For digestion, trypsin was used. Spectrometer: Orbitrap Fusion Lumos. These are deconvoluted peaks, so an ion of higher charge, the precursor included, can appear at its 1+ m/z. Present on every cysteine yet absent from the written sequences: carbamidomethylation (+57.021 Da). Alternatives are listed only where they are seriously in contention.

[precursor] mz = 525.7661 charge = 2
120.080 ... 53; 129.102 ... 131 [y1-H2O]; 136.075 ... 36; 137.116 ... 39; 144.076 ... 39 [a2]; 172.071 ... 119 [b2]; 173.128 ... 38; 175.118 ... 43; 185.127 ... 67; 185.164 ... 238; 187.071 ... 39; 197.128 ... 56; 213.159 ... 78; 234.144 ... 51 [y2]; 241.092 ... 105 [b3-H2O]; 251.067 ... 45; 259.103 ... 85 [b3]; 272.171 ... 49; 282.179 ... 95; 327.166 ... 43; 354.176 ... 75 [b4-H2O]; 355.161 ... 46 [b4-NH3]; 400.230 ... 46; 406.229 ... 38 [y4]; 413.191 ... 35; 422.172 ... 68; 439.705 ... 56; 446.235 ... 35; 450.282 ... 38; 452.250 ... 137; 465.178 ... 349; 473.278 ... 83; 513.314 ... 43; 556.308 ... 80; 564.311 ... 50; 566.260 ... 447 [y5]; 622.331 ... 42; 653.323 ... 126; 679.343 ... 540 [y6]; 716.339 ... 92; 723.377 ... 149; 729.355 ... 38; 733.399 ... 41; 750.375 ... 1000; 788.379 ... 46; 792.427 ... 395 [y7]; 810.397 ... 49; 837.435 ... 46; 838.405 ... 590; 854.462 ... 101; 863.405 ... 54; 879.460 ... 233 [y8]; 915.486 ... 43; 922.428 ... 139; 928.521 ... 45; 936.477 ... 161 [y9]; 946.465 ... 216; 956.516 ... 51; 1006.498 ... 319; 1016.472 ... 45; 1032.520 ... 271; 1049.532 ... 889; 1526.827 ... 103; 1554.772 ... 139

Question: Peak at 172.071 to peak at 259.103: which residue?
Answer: With a residue mass of 87.032, serine (S) matches the gap of 87.032.

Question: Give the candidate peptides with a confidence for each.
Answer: NGSLICTASK - confident